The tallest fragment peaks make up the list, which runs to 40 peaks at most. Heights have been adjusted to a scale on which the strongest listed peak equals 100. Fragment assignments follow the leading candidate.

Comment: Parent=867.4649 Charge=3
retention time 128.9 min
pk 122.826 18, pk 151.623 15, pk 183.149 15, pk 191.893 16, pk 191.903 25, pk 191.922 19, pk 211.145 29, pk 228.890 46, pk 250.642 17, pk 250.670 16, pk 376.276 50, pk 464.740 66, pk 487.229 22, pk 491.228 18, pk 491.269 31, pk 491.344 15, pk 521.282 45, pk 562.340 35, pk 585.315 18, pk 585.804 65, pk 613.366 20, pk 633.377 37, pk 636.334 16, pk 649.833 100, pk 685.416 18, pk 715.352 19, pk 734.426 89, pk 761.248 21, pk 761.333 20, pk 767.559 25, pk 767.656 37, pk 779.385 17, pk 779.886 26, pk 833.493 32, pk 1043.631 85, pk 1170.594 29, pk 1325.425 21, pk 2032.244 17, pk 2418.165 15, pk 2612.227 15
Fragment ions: int. PL-CO = 183.15, int. PL = 211.15, y1 = 376.28, b6^2 = 464.74, b7^2 = 521.28, y3 = 562.34, b8^2 = 585.80, b3 = 613.37, y4 = 633.38, b9^2 = 649.83, b10^2 = 715.35, y5 = 734.43, b11^2 = 779.39, b11^2 13C = 779.89, y6 = 833.49, y8 = 1043.63, b8 = 1170.59
ID: [TMT6plex]-FVHAN[Deamidated]ELEQMQPLVTAADK[TMT6plex] - 95%
Elemental formula: C110[13C]8H188N26[15N]2O35S
Error: +0.3 ppm
Share of listed intensity explained: 61%
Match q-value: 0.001
Protein: Glucose-6-phosphate isomerase (pgi, A0A807RKA1)
Location: 14-32

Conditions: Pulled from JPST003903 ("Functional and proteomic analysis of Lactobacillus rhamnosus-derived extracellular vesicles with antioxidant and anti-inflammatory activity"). This one is from Lacticaseibacillus rhamnosus. Sample conditions: strain: BS-Pro-8 (KCTC 15876BP); material: bacterial vesicles (extracellular vesicles and cell-derived vesicles, pooled); method: TMT 6-plex, nano-LC C18, Orbitrap Exploris 480; tmt channels: extracellular vesicles and cell-derived vesicles. Protease for the digest: trypsin. Fragmentation = HCD.